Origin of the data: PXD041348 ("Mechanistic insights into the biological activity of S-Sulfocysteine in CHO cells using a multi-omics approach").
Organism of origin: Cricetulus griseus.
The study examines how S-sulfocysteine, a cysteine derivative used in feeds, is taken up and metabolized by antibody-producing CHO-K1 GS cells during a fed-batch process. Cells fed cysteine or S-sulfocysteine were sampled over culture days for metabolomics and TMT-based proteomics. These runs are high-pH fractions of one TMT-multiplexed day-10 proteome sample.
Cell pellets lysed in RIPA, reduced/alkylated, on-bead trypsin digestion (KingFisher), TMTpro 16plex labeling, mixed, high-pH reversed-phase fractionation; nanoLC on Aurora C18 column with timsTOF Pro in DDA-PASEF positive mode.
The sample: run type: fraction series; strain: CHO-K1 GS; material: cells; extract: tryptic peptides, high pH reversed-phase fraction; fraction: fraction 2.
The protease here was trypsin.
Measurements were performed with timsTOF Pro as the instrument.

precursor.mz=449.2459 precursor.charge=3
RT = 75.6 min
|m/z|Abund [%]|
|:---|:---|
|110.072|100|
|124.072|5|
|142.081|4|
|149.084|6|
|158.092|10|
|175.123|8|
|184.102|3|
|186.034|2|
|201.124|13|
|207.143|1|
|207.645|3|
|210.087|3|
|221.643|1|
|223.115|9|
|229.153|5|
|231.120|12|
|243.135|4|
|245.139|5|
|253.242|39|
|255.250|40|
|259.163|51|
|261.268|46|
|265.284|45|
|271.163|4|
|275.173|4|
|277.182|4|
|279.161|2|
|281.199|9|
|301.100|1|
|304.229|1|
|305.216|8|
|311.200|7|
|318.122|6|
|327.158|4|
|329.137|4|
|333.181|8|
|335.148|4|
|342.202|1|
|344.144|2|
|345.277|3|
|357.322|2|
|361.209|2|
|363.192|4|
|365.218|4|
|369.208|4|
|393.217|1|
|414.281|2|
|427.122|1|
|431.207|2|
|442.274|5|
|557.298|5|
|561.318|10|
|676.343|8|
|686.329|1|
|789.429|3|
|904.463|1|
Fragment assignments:
335.148 y(2)
561.318 y(4)
676.343 y(5)
789.429 y(6)
904.463 y(7)
442.274 b(1)
221.643 b(1)^2
557.298 b(2)
393.217 b(4)^2
158.092 y(1)-NH3
318.122 y(2)-NH3
431.207 y(3)-NH3
414.281 a(1)
342.202 int. LDL
344.144 int. DLD
110.072 imm. H
305.216 tag ion
Likeliest peptide: [TMTpro]-HDLDLIC[Carbamidomethyl]R
Conf.: 99%
PTMs: a TMTpro tag on the N-terminus and carbamidomethylation on C7
Elemental formula: C51[13C]7H97N15[15N]2O17S
Monoisotopic mass: 1344.7145 Da
Error: +1.0 ppm
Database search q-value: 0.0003
Measured neutral mass: 1344.716 Da